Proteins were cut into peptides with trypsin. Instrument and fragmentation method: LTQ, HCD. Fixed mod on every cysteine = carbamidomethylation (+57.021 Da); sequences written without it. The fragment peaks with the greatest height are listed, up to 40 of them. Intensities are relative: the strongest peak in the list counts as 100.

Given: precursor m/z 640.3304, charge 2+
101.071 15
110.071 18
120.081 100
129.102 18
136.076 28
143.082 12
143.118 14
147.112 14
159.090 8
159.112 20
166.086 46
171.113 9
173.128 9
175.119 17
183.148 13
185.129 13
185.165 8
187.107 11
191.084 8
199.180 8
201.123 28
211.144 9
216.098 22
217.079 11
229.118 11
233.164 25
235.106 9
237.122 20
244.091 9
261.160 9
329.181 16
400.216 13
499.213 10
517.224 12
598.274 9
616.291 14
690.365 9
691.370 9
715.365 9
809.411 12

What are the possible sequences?
SETQAVVSQLAF - very high

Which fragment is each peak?
101.071 (Imm-Q); 120.081 (Imm-F); 166.086 (y1); 217.079 (b2); 237.122 (y2); 329.181 (internal SQL); 400.216 (internal TQAV); 499.213 (b5-H2O); 517.224 (b5); 598.274 (b6-H2O); 616.291 (b6); 715.365 (b7)

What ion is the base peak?
The ion observed at m/z 120.081 is Imm-F. It represents the immonium ion of phenylalanine.

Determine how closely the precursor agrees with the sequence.
The theoretical m/z is 640.3301, which gives an error of +0.5 ppm.